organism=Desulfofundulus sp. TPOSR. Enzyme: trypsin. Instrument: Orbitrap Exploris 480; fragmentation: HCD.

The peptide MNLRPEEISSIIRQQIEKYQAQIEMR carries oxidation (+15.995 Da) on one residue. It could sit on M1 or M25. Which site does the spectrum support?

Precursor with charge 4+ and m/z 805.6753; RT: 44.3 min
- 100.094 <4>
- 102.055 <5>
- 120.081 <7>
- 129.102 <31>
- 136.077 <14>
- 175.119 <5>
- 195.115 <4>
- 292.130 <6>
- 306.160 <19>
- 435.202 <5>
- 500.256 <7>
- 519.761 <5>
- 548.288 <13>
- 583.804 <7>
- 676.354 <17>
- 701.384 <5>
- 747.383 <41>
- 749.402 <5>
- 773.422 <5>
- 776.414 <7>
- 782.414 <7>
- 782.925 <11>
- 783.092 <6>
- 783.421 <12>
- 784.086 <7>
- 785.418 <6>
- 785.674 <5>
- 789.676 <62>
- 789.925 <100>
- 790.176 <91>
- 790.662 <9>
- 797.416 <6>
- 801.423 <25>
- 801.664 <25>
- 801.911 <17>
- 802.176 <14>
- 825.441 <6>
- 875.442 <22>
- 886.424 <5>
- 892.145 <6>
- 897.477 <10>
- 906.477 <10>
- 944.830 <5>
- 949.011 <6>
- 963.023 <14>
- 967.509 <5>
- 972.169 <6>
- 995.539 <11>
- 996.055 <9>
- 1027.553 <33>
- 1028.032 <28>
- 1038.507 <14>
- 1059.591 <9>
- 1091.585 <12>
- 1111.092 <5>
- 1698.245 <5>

The modified site is M1, giving M(ox)NLRPEEISSIIRQQIEKYQAQIEMR. On the basis of y_2 at 306.160, y_6 at 747.383 and y_7 at 875.442, the site that fits is M1, not M25.

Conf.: 99%
Marked peaks: imm. E at 102.055, imm. Y at 136.077, y_1 at 175.119, y_2 at 306.160, y_3 at 435.202, b_8++ at 500.256, y_8++ at 519.761, y_4 at 548.288, y_9++ at 583.804, y_6 at 747.383, b_19+++ at 782.414, p-CH4SO++++ at 789.676, p-CH4SO++++ isotope at 789.925, p-CH4SO++++ 2nd isotope at 790.176, p-NH3++++ at 801.423, y_7 at 875.442, b_15-H2O++ at 897.477, b_15++ at 906.477, b_16++ at 963.023, y_15++ at 967.509, b_24+++ at 972.169, y_8 at 1038.507, b_18++ at 1091.585, y_18++ at 1111.092